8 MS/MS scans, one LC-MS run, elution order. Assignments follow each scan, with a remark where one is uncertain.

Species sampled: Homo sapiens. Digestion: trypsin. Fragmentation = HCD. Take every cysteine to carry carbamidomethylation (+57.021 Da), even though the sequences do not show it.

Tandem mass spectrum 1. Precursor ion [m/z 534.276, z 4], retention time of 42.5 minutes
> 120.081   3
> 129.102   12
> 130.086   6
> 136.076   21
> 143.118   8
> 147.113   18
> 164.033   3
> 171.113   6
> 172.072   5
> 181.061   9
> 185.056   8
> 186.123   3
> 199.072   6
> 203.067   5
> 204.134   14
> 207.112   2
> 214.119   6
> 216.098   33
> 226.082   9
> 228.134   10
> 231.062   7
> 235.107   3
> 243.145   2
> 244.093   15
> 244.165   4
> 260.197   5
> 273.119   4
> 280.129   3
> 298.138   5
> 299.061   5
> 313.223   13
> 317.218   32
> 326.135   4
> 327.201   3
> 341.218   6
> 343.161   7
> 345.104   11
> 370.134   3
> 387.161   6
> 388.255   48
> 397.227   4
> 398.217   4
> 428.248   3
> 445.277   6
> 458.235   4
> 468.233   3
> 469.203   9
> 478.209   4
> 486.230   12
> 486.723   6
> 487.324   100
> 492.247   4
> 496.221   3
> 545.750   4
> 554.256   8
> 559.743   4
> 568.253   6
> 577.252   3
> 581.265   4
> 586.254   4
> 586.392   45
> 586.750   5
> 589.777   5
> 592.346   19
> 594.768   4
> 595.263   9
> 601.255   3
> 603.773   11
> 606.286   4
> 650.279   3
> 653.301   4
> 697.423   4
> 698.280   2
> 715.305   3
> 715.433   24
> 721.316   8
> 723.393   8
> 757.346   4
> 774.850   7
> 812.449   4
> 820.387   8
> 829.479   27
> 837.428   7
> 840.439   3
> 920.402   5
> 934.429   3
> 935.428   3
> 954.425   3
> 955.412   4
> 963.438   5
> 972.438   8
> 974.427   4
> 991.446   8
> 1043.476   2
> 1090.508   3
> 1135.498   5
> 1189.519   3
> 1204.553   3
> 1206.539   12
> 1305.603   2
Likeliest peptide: SQGNVDNKEYAVNEVVAGIK
Assignment confidence: very high
Fragment ions: y1+ +K = 147.113, y2+ +I = 260.197, y3+ +G = 317.218, y4+ +A = 388.255, y5+ +V = 487.324, y5++ = 244.165, y6+ +V = 586.392, y7+ +E = 715.433, y8+ +N = 829.479, b2+ +SQ = 216.098, b3+ +G = 273.119, b4+ +N = 387.161, b5+ +V = 486.230, b6+ +D = 601.255, b7+ +N = 715.305, b9+ +KE = 972.438, b9++ = 486.723, b10+ +Y = 1135.498, b10++ = 568.253, b11+ +A = 1206.539, b11++ = 603.773, b12+ +V = 1305.603, b12++ = 653.301, b14++ +NE = 774.850, y1-H2O+ = 129.102, y1-NH3+ = 130.086, y7-H2O+ = 697.423, y8-NH3+ = 812.449, b2-NH3+ = 199.072, b4-NH3+ = 370.134, b5-NH3+ = 469.203, b7-NH3+ = 698.280, b9-H2O+ = 954.425, b9-NH3+ = 955.412, b9-NH3++ = 478.209, b10-NH3++ = 559.743, b11-NH3+ = 1189.519, b11-H2O++ = 594.768, b11-NH3++ = 595.263, a5+ = 458.235, int. AV-CO = 143.118, int. AV = 171.113, int. GN = 172.072, int. NV-CO = 186.123, int. YA-CO = 207.112, int. NV = 214.119, int. NE-H2O = 226.082, int. VAG = 228.134, int. YA = 235.107, int. NK = 243.145, int. NE = 244.093, int. VVAG = 327.201, int. VAGI = 341.218, int. VNE = 343.161, int. KEYA = 492.247, imm Y = 136.076

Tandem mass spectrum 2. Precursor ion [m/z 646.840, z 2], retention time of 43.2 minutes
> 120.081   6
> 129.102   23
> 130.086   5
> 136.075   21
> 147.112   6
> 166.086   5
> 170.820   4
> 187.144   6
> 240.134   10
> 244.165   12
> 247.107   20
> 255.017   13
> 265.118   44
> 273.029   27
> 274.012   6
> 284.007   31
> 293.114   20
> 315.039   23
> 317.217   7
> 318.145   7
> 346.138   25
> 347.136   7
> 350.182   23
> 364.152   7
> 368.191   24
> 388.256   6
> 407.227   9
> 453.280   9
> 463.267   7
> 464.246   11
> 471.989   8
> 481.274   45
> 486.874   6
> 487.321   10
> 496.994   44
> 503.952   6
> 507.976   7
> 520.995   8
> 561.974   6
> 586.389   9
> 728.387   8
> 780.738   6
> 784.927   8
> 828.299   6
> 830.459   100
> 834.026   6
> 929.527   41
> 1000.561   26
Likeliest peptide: EYAVN[Deamidated]EVVAGIK
Assignment confidence: very high
Fragment ions: y1+ +K = 147.112, y3+ +GI = 317.217, y4+ +A = 388.256, y5+ +V = 487.321, y6+ +V = 586.389, y8+ +N[Deamidated]E = 830.459, y9+ +V = 929.527, y10+ +A = 1000.561, b2+ +EY = 293.114, b3+ +A = 364.152, y1-H2O+ = 129.102, y1-NH3+ = 130.086, b3-H2O+ = 346.138, a2+ = 265.118, imm Y = 136.075

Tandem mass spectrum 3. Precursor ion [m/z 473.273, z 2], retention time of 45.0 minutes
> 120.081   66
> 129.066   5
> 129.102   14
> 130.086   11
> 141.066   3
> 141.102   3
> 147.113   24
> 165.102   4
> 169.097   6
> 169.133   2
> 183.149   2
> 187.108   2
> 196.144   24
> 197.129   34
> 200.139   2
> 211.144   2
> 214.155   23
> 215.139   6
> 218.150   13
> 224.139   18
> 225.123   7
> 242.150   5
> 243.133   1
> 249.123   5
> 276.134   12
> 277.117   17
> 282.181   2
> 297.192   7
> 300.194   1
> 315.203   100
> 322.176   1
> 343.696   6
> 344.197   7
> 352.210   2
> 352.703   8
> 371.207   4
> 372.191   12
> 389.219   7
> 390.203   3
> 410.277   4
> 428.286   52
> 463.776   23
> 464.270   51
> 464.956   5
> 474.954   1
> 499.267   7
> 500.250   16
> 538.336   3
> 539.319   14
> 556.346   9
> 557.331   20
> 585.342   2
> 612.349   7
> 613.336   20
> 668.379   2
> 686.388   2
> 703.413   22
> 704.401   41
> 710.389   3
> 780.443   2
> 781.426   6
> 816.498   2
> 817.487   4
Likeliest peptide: QLFQLPAK as its M+1 isotope
Assignment confidence: moderate
Other contenders: QLFQ[Deamidated]LPAK - very low
Fragment ions under the best match: y1+ +K = 147.113, y2+ +A = 218.150, y3+ +P = 315.203, y4+ +L = 428.286, y5+ +Q = 556.346, y6+ +F = 703.413, y6++ = 352.210, y7+ +L = 816.498, b2+ +QL = 242.150, b3+ +F = 389.219, y1-H2O+ = 129.102, y1-NH3+ = 130.086, y2-H2O+ = 200.139, y3-H2O+ = 297.192, y4-H2O+ = 410.277, y5-NH3+ = 539.319, y6-NH3+ = 686.388, y6-NH3++ = 343.696, b2-H2O+ = 224.139, b2-NH3+ = 225.123, b3-H2O+ = 371.207, b3-NH3+ = 372.191, b4-H2O+ = 499.267, b4-NH3+ = 500.250, b5-H2O+ = 612.349, b5-NH3+ = 613.336, b6-NH3+ = 710.389, b7-H2O+ = 780.443, b7-NH3+ = 781.426, a2+ = 214.155, precursor-H2O++ = 463.776, precursor-NH3++ = 464.270, int. PA-CO = 141.102, int. PA = 169.097, int. LP-CO = 183.149, int. LP = 211.144, int. FQ = 276.134, int. LPA = 282.181, imm F = 120.081, y6-NH3++ iso1 = 344.197

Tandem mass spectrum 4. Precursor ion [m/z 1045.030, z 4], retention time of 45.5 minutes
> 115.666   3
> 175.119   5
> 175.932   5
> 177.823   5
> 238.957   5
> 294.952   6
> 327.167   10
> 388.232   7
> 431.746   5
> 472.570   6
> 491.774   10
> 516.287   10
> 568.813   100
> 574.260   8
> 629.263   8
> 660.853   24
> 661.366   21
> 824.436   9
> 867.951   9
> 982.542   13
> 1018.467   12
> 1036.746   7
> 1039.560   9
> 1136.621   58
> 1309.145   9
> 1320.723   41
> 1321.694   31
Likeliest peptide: FEHGSPSYIQVTSPLSQQVQTQSPTQPSPGPGQALQNVR as its M+1 isotope
Assignment confidence: low
Fragment ions: y1+ +R = 175.119, y3+ +NV = 388.232, y4+ +Q = 516.287, y9+ = 982.542, y9++ = 491.774, y10+ +G = 1039.560, y11+ +P = 1136.621, y11++ = 568.813, y13++ +PS = 660.853, b9+ = 1018.467, int. PTQ = 327.167

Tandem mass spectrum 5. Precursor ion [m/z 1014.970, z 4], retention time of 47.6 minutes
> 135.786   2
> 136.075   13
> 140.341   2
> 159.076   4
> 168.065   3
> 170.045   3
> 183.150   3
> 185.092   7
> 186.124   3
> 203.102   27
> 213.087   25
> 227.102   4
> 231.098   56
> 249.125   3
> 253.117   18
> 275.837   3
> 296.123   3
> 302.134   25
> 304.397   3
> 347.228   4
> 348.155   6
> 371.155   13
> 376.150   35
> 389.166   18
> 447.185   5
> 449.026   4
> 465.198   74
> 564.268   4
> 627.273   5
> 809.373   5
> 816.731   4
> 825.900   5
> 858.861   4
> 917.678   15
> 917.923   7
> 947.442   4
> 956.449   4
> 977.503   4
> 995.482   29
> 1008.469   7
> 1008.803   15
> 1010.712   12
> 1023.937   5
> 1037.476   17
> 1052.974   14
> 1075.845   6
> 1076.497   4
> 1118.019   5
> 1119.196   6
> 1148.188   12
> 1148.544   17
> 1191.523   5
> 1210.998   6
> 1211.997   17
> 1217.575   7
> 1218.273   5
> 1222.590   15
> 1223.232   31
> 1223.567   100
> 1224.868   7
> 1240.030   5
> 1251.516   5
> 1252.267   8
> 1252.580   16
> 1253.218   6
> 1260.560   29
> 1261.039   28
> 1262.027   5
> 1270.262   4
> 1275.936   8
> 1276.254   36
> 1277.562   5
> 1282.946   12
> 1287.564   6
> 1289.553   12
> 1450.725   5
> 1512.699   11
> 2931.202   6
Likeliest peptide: TEASPESMLSPSHGSNPIEDPLEAETQHKFEMSDSLK as its M+1 isotope
Assignment confidence: moderate
Other contenders: TEASPESMLSPSHGSN[Deamidated]PIEDPLEAETQHKFEMSDSLK - very low
Fragment ions under the best match: y3+ +SLK = 347.228, y7+ = 809.373, y8+ +F = 956.449, y12+ = 1450.725, y14++ +AE = 825.900, y17++ +PLE = 995.482, y21++ = 1222.590, y27+++ = 1008.469, y28+++ +S = 1037.476, y33+++ = 1223.232, y34+++ +S = 1252.267, y35+++ +A = 1275.936, b2+ +TE = 231.098, b3+ +A = 302.134, b4+ +S = 389.166, b2-H2O+ = 213.087, b4-H2O+ = 371.155, a2+ = 203.102, y27+++ iso1 = 1008.803, y33+++ iso1 = 1223.567

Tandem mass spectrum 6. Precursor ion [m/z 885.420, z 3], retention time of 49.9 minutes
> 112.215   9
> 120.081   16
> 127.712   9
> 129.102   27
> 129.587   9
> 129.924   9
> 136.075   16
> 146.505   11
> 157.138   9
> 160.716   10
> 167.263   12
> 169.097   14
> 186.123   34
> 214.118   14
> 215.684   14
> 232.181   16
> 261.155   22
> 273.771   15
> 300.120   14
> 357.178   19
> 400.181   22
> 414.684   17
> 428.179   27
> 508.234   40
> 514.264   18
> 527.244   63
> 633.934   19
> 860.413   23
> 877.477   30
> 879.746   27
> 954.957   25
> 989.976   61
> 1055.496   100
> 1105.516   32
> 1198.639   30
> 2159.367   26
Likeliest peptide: Q[Deamidated]STQVMAASMSAFDPLKNQDEINK
Assignment confidence: moderate
Other contenders: QSTQ[Deamidated]VMAASMSAFDPLKNQDEINK - very low
Fragment ions under the best match: y2+ +NK = 261.155, y7+ = 860.413, y10+ +PLK = 1198.639, y18++ = 989.976, y19++ +M = 1055.496, y1-H2O+ = 129.102, b3-H2O+ = 300.120, b4-H2O+ = 428.179, b5-H2O+ = 527.244, precursor-NH3+++ = 879.746, int. EIN = 357.178, imm F = 120.081

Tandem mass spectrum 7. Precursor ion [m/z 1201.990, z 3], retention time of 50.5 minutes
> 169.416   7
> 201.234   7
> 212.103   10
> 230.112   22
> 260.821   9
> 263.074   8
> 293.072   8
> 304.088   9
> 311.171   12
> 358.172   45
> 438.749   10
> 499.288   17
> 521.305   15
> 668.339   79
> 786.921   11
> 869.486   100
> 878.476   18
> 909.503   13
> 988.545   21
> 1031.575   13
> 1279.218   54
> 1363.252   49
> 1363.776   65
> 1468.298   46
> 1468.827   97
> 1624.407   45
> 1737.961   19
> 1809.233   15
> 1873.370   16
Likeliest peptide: TQQPNVPIPAPPSSQLPIPPSQPAQLALHVPTPGK as its M+1 isotope
Assignment confidence: low
Other contenders: TQQPNVPIPAPPSSQ[Deamidated]LPIPPSQPAQLALHVPTPGK - very low
Fragment ions under the best match: y5+ = 499.288, y17+ = 1737.961, y17++ = 869.486, y25++ = 1279.218, y27++ +PA = 1363.252, y29++ +PI = 1468.298, b2+ +TQ = 230.112, b3+ +Q = 358.172, b6+ +PNV = 668.339, b8+ +PI = 878.476, b2-H2O+ = 212.103, int. PNV = 311.171, int. PNVPI = 521.305

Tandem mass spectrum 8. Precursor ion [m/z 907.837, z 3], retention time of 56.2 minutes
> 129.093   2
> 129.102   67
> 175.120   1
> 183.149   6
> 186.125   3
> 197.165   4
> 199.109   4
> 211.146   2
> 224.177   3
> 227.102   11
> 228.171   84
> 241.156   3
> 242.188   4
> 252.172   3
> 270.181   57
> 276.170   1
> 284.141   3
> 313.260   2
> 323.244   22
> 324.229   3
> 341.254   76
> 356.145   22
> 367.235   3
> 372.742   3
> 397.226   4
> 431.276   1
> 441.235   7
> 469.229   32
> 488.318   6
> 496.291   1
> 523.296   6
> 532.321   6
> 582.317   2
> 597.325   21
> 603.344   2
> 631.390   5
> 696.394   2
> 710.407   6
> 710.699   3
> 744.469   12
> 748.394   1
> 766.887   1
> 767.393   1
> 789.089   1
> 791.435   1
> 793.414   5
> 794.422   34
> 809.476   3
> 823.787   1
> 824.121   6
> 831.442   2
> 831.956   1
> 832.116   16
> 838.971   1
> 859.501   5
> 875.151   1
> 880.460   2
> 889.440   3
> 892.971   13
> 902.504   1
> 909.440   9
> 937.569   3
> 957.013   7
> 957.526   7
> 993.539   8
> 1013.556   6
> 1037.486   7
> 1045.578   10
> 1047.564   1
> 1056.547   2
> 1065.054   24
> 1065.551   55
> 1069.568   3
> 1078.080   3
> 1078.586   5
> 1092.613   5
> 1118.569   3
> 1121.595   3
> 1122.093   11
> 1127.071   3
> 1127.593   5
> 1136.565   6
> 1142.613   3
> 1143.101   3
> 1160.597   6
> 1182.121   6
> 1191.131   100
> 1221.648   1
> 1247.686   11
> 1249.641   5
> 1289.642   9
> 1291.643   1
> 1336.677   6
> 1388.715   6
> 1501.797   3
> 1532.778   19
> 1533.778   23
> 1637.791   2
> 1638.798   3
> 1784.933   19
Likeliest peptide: VKIPEELKPWLVEDWDLVTRQK
Assignment confidence: very high
Fragment ions: y3+ +RQK = 431.276, y4+ +T = 532.321, y5+ +V = 631.390, y6+ +L = 744.469, y6++ = 372.742, y7+ +D = 859.501, y8+ +W = 1045.578, y8++ = 523.296, y9+ +D = 1160.597, y10+ +E = 1289.642, y11+ +V = 1388.715, y12+ +L = 1501.797, y14+ +PW = 1784.933, y14++ = 892.971, y15++ +K = 957.013, y16++ +L = 1013.556, y17++ +E = 1078.080, y18++ +E = 1142.613, y19++ +P = 1191.131, y19+++ = 794.422, y20++ +I = 1247.686, y20+++ = 832.116, b2+ +VK = 228.171, b3+ +I = 341.254, b6+ +PEE = 696.394, b7+ +L = 809.476, b8+ +K = 937.569, b14++ = 838.971, y1-H2O+ = 129.102, y17-NH3++ = 1069.568, y19-H2O++ = 1182.121, b2-NH3+ = 211.146, b3-H2O+ = 323.244, b3-NH3+ = 324.229, a3+ = 313.260, int. PE-CO = 199.109, int. PE = 227.102, int. KI = 242.188, int. PW = 284.141, int. PEE = 356.145, int. PWL = 397.226, int. IPEE = 469.229, int. PWLV = 496.291, int. PEELK = 597.325, y17++ iso1 = 1078.586